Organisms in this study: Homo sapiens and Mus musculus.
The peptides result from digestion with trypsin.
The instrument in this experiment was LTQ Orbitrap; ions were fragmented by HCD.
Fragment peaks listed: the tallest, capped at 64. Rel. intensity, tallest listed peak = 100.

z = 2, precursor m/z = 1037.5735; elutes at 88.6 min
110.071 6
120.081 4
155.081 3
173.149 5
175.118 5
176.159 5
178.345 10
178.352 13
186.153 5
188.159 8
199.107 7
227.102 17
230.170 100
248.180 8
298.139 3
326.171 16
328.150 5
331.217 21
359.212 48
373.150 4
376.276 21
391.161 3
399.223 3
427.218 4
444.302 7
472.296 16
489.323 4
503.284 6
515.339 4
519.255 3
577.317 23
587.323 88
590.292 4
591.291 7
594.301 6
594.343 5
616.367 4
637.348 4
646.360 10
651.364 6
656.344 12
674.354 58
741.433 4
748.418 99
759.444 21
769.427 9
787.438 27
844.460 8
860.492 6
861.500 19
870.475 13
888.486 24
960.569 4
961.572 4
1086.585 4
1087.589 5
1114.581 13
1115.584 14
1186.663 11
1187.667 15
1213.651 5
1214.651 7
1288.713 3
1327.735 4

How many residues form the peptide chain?
Residue count: 14.

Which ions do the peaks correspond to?
376.276,y1+ +K[TMT6plex]
594.343,y2+ +W[Dioxidation]
651.364,y3+ +G
748.418,y4+ +P
861.500,y5+ +L
960.569,y6+ +V
1186.663,y8+ +PE
359.212,b1+ +[TMT6plex]-E
472.296,b2+ +L
587.323,b3+ +D
674.354,b4+ +S
787.438,b5+ +I
888.486,b6+ +T
1114.581,b8+ +PE
1213.651,b9+ +V
577.317,y2-NH3+
656.344,b4-H2O+
769.427,b5-H2O+
870.475,b6-H2O+
331.217,a1+
444.302,a2+
646.360,a4+
759.444,a5+
860.492,a6+
1086.585,a8+
155.081,PG internal
199.107,TP internal
227.102,PE internal
326.171,PEV internal
328.150,TPE internal
373.150,PGW[Dioxidation] internal
399.223,SITP internal
427.218,TPEV internal
230.170,cleaved tag
961.572,y6+ isotope
1087.589,a8+ isotope
1115.584,b8+ isotope
1187.667,y8+ isotope

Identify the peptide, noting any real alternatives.
[TMT6plex]-ELDSITPEVLPGW[Dioxidation]K[TMT6plex], probable, 90%

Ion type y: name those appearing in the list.
y1, y2, y3, y4, y5, y6 and y8.

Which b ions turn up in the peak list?
b1, b2, b3, b4, b5, b6, b8 and b9.

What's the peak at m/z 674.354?
The identity of the m/z 674.354 peak is b4+: the first 4 residues (ELDS), charge 1+.

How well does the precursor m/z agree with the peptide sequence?
Calculated m/z: 1037.5773; error: -3.6 ppm.